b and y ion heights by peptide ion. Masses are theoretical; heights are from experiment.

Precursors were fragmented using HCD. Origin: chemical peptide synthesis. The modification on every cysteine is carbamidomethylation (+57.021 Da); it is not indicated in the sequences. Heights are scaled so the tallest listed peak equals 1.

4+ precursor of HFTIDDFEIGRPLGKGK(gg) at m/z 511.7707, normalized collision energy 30
261.1557 [0.08] y1+
285.1346 [0.23] b2+
307.6503 [0.02] b5++
318.1772 [0.09] y2+
357.2189 [0.02] y6++
386.1823 [0.11] b3+
435.2694 [0.13] y7++
439.2542 [0.01] y11+++
446.2722 [0.03] y3+
463.7802 [0.48] y8++
499.2664 [0.12] b4+
503.2936 [0.04] y4+
520.3222 [1.00] y9++
584.8435 [0.76] y10++
614.2933 [0.14] b5+
658.3777 [0.12] y11++
713.4304 [0.07] y6+
715.8912 [0.08] y12++
729.3203 [0.55] b6+
773.4046 [0.05] y13++
876.3887 [0.10] b7+
926.5530 [0.04] y8+
1005.4312 [0.06] b8+

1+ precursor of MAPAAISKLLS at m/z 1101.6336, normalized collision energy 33
300.1376 [0.13] b3+
371.1747 [0.33] b4+
442.2119 [1.00] b5+
460.3130 [0.17] y4+
547.3450 [0.20] y5+
555.2960 [0.60] b6+
642.3279 [0.15] b7+
660.4291 [0.06] y6+
770.4229 [0.16] b8+
883.5070 [0.84] b9+
899.5560 [0.12] y9+
996.5911 [0.34] b10+

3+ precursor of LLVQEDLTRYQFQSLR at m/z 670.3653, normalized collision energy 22
227.1754 [0.44] b2+
326.2438 [0.11] b3+
454.3024 [0.04] b4+
534.8060 [0.07] b9++
549.2961 [0.04] y8++
599.8200 [0.07] y9++
650.3621 [0.04] y5+
656.3621 [0.04] y10++
713.8755 [0.15] y11++
778.3968 [0.41] y12++
842.4261 [0.70] y13++
891.9603 [1.00] y14++
941.4839 [0.07] y7+
948.5023 [0.07] y15++

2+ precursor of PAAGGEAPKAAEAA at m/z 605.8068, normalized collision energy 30
161.0921 [0.27] y2+
169.0972 [1.00] b2+
240.1343 [0.42] b3+
297.1557 [0.20] b4+
425.7245 [0.19] b10++
483.2198 [0.32] b6+
525.7643 [0.37] b12++
554.2569 [0.47] b7+
561.2829 [0.63] b13++
657.3566 [0.46] y7+
971.4792 [0.39] y11+
1042.5164 [0.62] y12+
1050.5215 [0.15] b12+
1113.5535 [0.21] y13+

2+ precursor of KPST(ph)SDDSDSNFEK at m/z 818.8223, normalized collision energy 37
147.1128 [0.55] y1+
226.1550 [1.00] b2+
276.1554 [0.37] y2+
313.1870 [0.10] b3+
423.2238 [0.50] y3+
537.2667 [0.18] y4+
624.2988 [0.72] y5+
739.3257 [0.14] y6+
754.7748 [0.09] y13++
811.2869 [0.18] b7+
826.3577 [0.36] y7+
941.3847 [0.35] y8+
1013.3459 [0.18] b9+
1056.4116 [0.26] y9+
1143.4436 [0.51] y10+
1214.4209 [0.18] b11+

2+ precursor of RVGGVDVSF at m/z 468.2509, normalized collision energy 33
166.0863 [0.60] y1+
253.1183 [0.24] y2+
370.2197 [0.03] b4+
385.7114 [0.02] b8++
469.2881 [0.06] b5+
584.3151 [1.00] b6+
683.3835 [0.24] b7+
770.4155 [0.19] b8+

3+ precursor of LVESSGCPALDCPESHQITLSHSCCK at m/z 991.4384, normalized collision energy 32
213.1598 [0.50] b2+
307.1435 [0.06] y2+
342.2024 [0.14] b3+
429.2344 [0.05] b4+
467.1741 [0.12] y3+
554.2061 [0.23] y4+
691.2650 [0.16] y5+
733.3185 [0.03] b7+
778.2971 [0.32] y6+
842.3825 [0.15] y14++
891.3812 [0.10] y7+
922.3978 [0.23] y15++
979.9113 [0.15] y16++
992.4288 [0.42] y8+
1036.4534 [0.21] y17++
1071.9719 [0.11] y18++
1105.5128 [0.14] y9+
1120.4983 [1.00] y19++
1200.5135 [0.10] y20++
1229.0243 [0.18] y21++
1233.5714 [0.09] y10+
1272.5404 [0.09] y22++
1289.5500 [0.03] b12+
1316.0564 [0.12] y23++
1370.6304 [0.06] y11+
1380.5776 [0.13] y24++
1457.6624 [0.07] y12+
1683.7578 [0.12] y14+
1843.7885 [0.06] y15+
1958.8153 [0.03] y16+

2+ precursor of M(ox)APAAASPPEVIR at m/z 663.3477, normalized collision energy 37
175.1190 [0.16] y1+
219.0798 [0.24] b2+
288.2030 [0.04] y2+
316.1326 [0.12] b3+
355.7134 [0.10] y6++
387.1697 [0.09] b4+
387.2714 [0.12] y3+
458.2068 [0.07] b5+
516.3140 [0.02] y4+
529.2439 [0.02] b6+
554.3115 [0.05] y11++
613.3668 [0.14] y5+
710.4196 [1.00] y6+
797.4516 [0.77] y7+
868.4887 [0.64] y8+
939.5258 [0.69] y9+
1010.5629 [0.45] y10+
1107.6157 [0.74] y11+
1178.6528 [0.04] y12+

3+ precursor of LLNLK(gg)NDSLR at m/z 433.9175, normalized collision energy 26
175.1190 [0.15] y1+
227.1754 [0.36] b2+
288.2030 [0.10] y2+
341.2183 [0.28] b3+
348.7238 [0.02] b5++
375.2350 [0.33] y3+
423.7250 [0.27] y6++
454.3024 [0.06] b4+
480.2671 [0.60] y7++
490.2620 [0.37] y4+
537.2885 [0.73] y8++
593.8306 [0.49] y9++
604.3049 [1.00] y5+
846.4428 [0.38] y6+
959.5269 [0.06] y7+